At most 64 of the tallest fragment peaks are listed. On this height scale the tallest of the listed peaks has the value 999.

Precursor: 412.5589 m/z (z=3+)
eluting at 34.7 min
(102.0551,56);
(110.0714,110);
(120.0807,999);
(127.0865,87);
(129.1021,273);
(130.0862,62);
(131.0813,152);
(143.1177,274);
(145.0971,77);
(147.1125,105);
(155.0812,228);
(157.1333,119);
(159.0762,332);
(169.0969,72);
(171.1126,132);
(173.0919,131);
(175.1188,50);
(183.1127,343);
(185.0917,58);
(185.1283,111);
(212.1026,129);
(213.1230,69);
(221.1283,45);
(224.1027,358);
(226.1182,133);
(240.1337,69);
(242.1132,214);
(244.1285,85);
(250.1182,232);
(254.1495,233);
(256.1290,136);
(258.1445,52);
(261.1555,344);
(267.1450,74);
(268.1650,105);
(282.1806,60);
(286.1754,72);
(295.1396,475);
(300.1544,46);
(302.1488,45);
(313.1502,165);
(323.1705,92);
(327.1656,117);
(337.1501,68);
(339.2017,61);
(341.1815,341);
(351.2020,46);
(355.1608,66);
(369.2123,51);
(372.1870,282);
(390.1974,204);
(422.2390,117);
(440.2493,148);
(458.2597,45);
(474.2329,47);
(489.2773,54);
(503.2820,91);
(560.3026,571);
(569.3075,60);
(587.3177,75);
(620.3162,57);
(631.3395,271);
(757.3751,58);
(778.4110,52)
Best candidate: LATATFAGIENK
Probability: 99%
Formula: C55H90N14O18
Theoretical neutral mass: 1234.6558 Da
From protein: Electrogenic aspartate/glutamate antiporter SLC25A12, mitochondrial (SLC25A12, O75746)
Protein positions: 641-652
Species: Homo sapiens
Order not shown by the fragments: L1-A2, A4-T5
Annotated peaks:
m/z 102.0551: imm E
m/z 120.0807: imm F
m/z 129.1021: y1-H2O
m/z 130.0862: y1-NH3
m/z 131.0813: y2^2+
m/z 147.1125: y1
m/z 157.1333: a2
m/z 185.1283: b2
m/z 244.1285: y2-NH3
m/z 261.1555: y2
m/z 268.1650: b3-H2O
m/z 286.1754: b3
m/z 300.1544: int. GIE
m/z 339.2017: b4-H2O
m/z 372.1870: y3-H2O
m/z 390.1974: y3
m/z 440.2493: b5-H2O
m/z 458.2597: b5
m/z 503.2820: y4
m/z 560.3026: y5
m/z 587.3177: b6-H2O
m/z 631.3395: y6
m/z 778.4110: y7

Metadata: organism=Homo sapiens. For digestion, trypsin was used. Instrument and fragmentation method: Q Exactive, HCD.